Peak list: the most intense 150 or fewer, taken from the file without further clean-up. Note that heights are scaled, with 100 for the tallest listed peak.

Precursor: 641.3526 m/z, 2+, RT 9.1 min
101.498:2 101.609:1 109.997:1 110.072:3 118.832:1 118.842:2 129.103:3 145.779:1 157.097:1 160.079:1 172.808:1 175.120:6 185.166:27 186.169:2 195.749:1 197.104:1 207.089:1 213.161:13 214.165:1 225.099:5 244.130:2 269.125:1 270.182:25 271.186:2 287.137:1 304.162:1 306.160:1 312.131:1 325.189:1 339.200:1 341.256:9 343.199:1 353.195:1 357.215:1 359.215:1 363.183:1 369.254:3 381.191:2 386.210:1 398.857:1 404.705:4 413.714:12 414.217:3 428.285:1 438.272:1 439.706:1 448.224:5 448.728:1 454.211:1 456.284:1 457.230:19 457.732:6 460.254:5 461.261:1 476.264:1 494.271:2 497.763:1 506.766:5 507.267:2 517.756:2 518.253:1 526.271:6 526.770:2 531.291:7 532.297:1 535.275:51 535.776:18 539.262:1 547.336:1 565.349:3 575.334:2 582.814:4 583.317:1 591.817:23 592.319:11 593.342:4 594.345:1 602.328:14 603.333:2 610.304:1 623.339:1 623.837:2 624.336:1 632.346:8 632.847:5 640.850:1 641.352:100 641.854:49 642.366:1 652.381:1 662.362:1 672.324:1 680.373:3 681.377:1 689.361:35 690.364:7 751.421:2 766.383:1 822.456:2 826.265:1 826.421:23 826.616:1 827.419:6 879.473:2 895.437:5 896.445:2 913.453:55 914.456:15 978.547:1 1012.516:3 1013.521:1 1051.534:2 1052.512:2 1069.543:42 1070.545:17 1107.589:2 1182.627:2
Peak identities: y1 +R 175.120, y2 +E 304.162, y4 +GV 460.254, y5 +A 531.291, y6 +A 602.328, y7 +S 689.361, y8 +H 826.421, y8 2+ 413.714, y9 +S 913.453, y9 2+ 457.230, y10 +V 1012.516, y10 2+ 506.766, y11 +G 1069.543, y11 2+ 535.275, y12 +I 1182.627, y12 2+ 591.817, b2 +VI 213.161, b3 +G 270.182, b4 +V 369.254, b5 +S 456.284, b6 +H 593.342, b7 +S 680.373, b8 +A 751.421, b9 +A 822.456, b10 +G 879.473, b11 +V 978.547, b12 +E 1107.589, y2-NH3 287.137, y3-NH3 386.210, y8-H2O 2+ 404.705, y9-H2O 895.437, y9-H2O 2+ 448.224, y10-H2O 2+ 497.763, y11-H2O 1051.534, y11-NH3 1052.512, y11-H2O 2+ 526.271, y12-H2O 2+ 582.814, b5-H2O 438.272, b6-H2O 575.334, b7-H2O 662.362, a2 185.166, a4 341.256, a6 565.349, a7 652.381, parent-H2O 2+ 632.346, parent 2+ 641.352, internal GV-CO 129.103, internal GV 157.097, internal SH-CO 197.104, internal SH-H2O 207.089, internal SH 225.099, internal GVS 244.130, internal SHS 312.131, internal IGVS 357.215, internal GVSH 381.191, imm H 110.072, a2 isotope 186.169, b2 isotope 214.165, b3 isotope 271.186, y8 2+ isotope 414.217, y9-H2O 2+ isotope 448.728, y9 2+ isotope 457.732, y4 isotope 461.261, y10 2+ isotope 507.267, y11-H2O 2+ isotope 526.770, y5 isotope 532.297, y11 2+ isotope 535.776, y12-H2O 2+ isotope 583.317, y12 2+ isotope 592.319, b6 isotope 594.345, y6 isotope 603.333, parent-H2O 2+ isotope 632.847, parent 2+ isotope 641.854, b7 isotope 681.377, y7 isotope 690.364, y8 isotope 827.419, y9-H2O isotope 896.445, y9 isotope 914.456, y10 isotope 1013.521, y11 isotope 1070.545
Plausible peptides:
* VIGVSHSAAGVER, 99%
Modifications: none
Bond coverage: 12 of 12
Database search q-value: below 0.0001
From protein: L-erythro-3,5-diaminohexanoate dehydrogenase (DEACI_2072, A0A8S0XBM3)
Protein positions: 222-234
Organism: Acididesulfobacillus acetoxydans
Measured neutral mass: 1280.691 Da
Stretches of unproven order: none

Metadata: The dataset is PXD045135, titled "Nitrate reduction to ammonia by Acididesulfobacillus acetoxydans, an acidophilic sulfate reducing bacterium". Sample organism: Acididesulfobacillus acetoxydans. The sample: strain: DSM 29876; material: cells; medium: anoxic basal medium with glycerol and yeast extract; time: mid-exponential phase; treatment: nitrate as electron acceptor (20 mM nitrate). For digestion, trypsin was used. Recorded with HCD fragmentation (instrument: Orbitrap Exploris 480).